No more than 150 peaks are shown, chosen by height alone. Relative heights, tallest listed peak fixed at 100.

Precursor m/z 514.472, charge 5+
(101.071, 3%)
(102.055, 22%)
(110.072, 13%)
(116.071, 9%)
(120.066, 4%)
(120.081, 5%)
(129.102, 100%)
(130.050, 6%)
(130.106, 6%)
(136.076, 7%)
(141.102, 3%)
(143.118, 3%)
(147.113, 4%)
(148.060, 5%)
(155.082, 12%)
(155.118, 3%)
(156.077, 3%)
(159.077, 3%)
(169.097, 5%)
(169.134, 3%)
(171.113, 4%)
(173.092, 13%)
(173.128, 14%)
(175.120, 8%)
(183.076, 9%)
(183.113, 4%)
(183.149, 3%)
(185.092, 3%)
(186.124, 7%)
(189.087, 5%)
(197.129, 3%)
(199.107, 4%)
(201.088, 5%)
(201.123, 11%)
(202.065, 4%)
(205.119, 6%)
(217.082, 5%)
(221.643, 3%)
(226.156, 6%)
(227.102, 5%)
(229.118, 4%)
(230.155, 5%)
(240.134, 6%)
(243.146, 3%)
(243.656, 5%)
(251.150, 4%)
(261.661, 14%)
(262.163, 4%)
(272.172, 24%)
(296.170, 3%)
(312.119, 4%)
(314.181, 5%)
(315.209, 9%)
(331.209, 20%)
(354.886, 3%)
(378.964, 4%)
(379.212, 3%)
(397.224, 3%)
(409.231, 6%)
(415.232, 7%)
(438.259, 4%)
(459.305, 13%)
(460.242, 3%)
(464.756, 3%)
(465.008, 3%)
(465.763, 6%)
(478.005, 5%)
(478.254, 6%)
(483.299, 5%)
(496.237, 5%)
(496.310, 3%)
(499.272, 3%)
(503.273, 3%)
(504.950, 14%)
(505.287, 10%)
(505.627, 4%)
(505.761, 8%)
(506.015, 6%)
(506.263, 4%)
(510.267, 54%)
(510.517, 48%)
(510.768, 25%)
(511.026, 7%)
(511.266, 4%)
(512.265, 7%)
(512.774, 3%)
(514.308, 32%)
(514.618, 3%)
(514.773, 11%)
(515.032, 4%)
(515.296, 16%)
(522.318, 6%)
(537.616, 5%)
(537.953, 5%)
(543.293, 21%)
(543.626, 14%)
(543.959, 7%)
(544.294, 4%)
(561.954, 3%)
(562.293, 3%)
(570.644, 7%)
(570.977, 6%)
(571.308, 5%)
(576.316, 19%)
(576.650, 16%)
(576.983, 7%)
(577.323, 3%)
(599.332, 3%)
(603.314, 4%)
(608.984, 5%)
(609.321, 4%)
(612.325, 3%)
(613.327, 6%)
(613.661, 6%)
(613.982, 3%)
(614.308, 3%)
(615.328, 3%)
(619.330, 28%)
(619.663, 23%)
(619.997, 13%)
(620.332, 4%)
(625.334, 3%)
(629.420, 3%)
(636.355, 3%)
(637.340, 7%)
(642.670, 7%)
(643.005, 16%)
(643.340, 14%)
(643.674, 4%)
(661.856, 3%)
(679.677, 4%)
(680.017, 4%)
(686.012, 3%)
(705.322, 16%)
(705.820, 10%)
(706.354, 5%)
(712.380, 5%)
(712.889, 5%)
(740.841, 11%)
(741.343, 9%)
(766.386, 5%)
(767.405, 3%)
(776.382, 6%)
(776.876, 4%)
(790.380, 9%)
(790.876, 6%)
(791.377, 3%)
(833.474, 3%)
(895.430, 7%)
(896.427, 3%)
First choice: GGKATVETDTGKTVTVKEEDIHPR (almost certain)
Mods: none
Chemical formula: C108H182N32O40
Matched intensity: 22%
Bonds covered: 17 of 23
Stretches of unproven order: G1-K3, V6-E7, T10-K12, T15-V16
Ions assigned: 175.120 y1, 272.172 y2, 409.231 y3, 205.119 y3++, 522.318 y4, 261.661 y4++, 637.340 y5, 766.386 y6, 895.430 y7, 512.265 y8++, 612.325 y10++, 661.856 y11++, 712.380 y12++, 570.644 y15+++, 608.984 y16+++, 642.670 y17+++, 243.146 b3, 314.181 b4, 415.232 b5, 619.330 y5-H2O, 603.314 y10-H2O++, 296.170 b4-H2O, 397.224 b5-H2O, 625.334 b7-H2O, 102.055 immonium E, 110.072 immonium H, 262.163 y4++ isotope, 570.977 y15+++ isotope, 571.308 y15+++ 2nd isotope, 609.321 y16+++ isotope, 620.332 y5-H2O isotope, 643.005 y17+++ isotope, 643.340 y17+++ 2nd isotope, 643.674 y17+++ 3rd isotope, 896.427 y7 isotope

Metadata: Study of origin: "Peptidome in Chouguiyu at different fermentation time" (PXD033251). Sample source (organism): Siniperca chuatsi. The study profiles the peptidome of Chouguiyu, a traditional fermented mandarin fish, after 0, 4 and 8 days of fermentation, with three samples per time point. It aims to identify ACE inhibitory peptides, their precursor proteins, and the microbes whose proteases may form them. Recorded for this sample: material: fermented fish (Chouguiyu); treatment: spontaneous fermentation; time: 8 days fermentation; extract: peptide extract (0.01 M HCl, ethanol deproteinised). These peptides were analyzed without prior protease digestion. The spectra come from Q Exactive HF, and fragmentation was by HCD.